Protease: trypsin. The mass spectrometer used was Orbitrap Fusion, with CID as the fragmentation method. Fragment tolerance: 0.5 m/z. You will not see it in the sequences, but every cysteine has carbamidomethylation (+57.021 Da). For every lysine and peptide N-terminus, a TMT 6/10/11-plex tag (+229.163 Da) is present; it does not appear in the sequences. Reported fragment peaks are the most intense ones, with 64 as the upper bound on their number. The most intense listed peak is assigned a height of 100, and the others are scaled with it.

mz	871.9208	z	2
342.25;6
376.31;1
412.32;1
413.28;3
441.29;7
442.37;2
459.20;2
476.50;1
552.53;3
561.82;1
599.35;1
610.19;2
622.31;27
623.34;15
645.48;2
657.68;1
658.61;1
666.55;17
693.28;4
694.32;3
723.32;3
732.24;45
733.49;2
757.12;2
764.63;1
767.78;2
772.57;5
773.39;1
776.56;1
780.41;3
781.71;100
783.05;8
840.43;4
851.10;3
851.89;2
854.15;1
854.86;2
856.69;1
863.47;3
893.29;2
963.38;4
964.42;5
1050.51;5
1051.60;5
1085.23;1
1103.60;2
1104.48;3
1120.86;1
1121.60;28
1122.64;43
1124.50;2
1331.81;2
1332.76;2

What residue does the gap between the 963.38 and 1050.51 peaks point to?
That is a gap of 87.13, so it matches serine (S) (residue mass 87.03).

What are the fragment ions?
622.31 = y5, 693.28 = y6, 732.24 = b5, 780.41 = y7, 963.38 = b7, 1050.51 = b8, 1103.60 = b9-H2O, 1104.48 = b9-NH3, 1121.60 = b9

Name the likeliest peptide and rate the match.
AQSESCASAPLMVY [0.99]

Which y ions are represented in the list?
y5, y6 and y7.